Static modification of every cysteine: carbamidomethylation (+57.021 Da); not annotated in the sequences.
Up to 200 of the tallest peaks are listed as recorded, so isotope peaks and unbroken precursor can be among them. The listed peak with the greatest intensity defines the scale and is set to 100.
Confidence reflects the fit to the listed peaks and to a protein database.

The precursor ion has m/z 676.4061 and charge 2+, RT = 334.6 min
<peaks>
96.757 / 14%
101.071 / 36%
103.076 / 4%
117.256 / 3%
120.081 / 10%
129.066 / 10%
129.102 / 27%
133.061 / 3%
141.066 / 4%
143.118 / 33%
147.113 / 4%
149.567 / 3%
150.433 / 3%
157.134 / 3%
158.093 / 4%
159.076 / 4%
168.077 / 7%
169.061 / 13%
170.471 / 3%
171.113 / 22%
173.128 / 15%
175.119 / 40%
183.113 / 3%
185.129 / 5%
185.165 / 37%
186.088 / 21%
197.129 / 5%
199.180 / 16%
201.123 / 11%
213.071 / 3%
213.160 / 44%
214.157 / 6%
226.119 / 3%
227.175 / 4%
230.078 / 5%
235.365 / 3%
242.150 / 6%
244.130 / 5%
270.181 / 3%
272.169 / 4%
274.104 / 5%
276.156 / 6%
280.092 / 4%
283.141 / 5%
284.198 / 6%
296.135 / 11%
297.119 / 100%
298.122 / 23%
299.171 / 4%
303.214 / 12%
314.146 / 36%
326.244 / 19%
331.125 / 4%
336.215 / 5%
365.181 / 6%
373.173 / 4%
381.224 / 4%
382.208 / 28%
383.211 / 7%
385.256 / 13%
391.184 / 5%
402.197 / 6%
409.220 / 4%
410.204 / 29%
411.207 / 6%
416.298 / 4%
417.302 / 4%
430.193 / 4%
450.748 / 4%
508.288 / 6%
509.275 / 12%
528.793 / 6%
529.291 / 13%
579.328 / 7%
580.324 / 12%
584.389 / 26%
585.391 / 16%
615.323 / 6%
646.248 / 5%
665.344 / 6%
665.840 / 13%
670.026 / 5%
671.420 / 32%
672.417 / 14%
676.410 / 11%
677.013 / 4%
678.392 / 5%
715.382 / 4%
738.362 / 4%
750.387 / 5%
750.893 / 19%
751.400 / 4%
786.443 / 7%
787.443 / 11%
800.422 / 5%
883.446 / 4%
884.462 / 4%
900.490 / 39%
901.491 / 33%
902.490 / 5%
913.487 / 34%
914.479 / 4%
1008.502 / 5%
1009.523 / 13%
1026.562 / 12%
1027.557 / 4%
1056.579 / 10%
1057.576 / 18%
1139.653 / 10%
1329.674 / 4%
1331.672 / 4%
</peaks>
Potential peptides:
* LVLIANNTQPIR [probable]
Modified residues: none | Calculated mass: 1350.7983 Da | Error: -0.5 ppm | Intensity explained: 21% | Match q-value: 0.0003 | Neutral mass: 1350.798 Da | Stretches of unproven order: L1-V2, A5-Q9, P10-I11
Assigned peaks: [(101.071, "immonium Q"), (158.093, "y1-17"), (175.119, "y1"), (185.165, "a2"), (213.160, "b2"), (326.244, "b3"), (385.256, "y3"), (676.410, "precursor^2"), (913.487, "y8"), (1026.562, "y9"), (1027.557, "y9 M+1"), (1139.653, "y10")]
Likely interfering peptide: QGQIVAVTGDGVNDSPALKR [z=3] - b2 186.088, y2 303.214, b3 314.146, y3 416.298, y5 584.389, y6 671.420, y7 786.443, y8 900.490, y10 1056.579, y13 1329.674

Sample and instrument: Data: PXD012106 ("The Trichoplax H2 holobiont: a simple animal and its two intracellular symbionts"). Source species: Trichoplax sp. H2. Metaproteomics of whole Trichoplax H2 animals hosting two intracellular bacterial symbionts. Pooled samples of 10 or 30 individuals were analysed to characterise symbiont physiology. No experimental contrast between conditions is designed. The proteins had been digested by trypsin. Note that the data were acquired on Q Exactive with HCD fragmentation.